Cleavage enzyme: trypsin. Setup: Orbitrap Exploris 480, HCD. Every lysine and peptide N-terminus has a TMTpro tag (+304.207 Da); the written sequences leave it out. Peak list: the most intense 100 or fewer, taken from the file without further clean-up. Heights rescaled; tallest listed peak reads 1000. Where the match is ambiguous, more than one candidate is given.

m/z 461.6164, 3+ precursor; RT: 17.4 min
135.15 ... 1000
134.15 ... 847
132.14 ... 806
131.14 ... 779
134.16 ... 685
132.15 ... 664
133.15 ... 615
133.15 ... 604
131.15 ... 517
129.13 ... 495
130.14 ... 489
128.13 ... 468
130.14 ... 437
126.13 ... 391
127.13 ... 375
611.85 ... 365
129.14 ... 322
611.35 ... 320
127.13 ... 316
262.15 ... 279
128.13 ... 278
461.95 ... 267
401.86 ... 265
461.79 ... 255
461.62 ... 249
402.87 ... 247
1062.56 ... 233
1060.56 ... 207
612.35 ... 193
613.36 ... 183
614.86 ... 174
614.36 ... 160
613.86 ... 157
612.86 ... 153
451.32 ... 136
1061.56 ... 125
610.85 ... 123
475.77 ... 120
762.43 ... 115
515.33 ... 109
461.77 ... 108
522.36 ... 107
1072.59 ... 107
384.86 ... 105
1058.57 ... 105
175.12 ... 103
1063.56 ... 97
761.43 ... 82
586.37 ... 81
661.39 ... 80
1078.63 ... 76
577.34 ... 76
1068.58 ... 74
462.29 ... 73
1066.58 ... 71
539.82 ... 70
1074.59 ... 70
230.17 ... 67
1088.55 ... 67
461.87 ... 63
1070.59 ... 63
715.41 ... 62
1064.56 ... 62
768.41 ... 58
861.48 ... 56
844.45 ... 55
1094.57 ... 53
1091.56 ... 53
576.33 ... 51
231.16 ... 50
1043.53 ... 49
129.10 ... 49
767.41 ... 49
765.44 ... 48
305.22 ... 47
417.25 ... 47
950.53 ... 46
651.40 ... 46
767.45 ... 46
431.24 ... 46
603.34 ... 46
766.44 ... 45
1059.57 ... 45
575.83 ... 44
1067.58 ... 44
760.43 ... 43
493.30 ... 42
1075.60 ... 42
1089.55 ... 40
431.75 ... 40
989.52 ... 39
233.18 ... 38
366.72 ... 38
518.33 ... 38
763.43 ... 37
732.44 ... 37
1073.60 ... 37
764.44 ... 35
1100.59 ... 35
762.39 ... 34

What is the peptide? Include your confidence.
1. RAAEEAK (99%)

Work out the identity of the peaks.
ion	m/z
y1	451.32
y2	522.36
y3	651.40
b1 2+	231.16
b4	732.44
b4 2+	366.72
b5	861.48
b5 2+	431.24
y4-H2O	762.43
b2-NH3	515.33
b3-NH3	586.37
b4-NH3	715.41
b5-NH3	844.45
p 3+	461.62
intact tag	305.22
reporter	126.13
reporter	127.13
reporter	127.13
reporter	128.13
reporter	128.13
reporter	129.13
reporter	129.14
reporter	130.14
reporter	130.14
reporter	131.14
reporter	131.15
reporter	132.14
reporter	132.15
reporter	133.15
reporter	133.15
reporter	134.15
reporter	134.16
reporter	135.15
b5 2+ isotope	431.75
y4-H2O isotope	763.43
y4-H2O 2nd isotope	764.44

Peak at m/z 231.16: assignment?
It is b1 2+ at m/z 231.16: the first residue (R), charge 2+.

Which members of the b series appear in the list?
b1, b4 and b5.

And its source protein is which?
Radixin (Rdx, P26043), residues 394 to 400.